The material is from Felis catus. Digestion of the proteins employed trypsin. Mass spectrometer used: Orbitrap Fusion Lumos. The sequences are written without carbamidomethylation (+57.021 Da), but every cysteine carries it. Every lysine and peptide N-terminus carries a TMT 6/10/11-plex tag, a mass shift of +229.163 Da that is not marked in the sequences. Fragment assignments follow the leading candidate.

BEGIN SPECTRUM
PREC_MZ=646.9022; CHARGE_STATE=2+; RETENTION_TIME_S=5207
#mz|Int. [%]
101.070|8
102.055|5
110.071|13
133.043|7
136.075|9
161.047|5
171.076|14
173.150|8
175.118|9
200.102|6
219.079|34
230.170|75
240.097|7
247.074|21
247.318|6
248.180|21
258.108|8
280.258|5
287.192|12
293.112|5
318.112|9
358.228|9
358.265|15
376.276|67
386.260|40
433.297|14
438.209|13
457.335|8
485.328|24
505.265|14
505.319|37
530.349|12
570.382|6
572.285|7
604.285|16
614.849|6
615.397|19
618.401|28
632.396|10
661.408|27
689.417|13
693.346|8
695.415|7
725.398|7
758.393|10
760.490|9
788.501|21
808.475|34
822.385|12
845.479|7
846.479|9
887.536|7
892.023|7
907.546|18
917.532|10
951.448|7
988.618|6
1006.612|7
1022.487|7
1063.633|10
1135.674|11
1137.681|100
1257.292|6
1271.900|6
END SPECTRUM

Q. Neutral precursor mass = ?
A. Result 1291.790 Da; calc: (m/z − 1.00728) × 2.

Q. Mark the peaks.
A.
376.28 → y1
505.32 → y2
661.41 → y4
808.48 → y5
907.55 → y6
1006.61 → y7
287.19 → b1
386.26 → b2
485.33 → b3
632.40 → b4
689.42 → b5
917.53 → b7
358.27 → a2
457.34 → a3
102.06 → E immonium
230.17 → intact tag

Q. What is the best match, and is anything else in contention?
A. GVVFGVEK
Confidence: 99%
Could also be: none

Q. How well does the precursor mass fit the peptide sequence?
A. From the calculated m/z, 646.9026, an error of -0.6 ppm follows.

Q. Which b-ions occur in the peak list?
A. b1, b2, b3, b4, b5 and b7.

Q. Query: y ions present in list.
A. y1, y2, y4, y5, y6 and y7.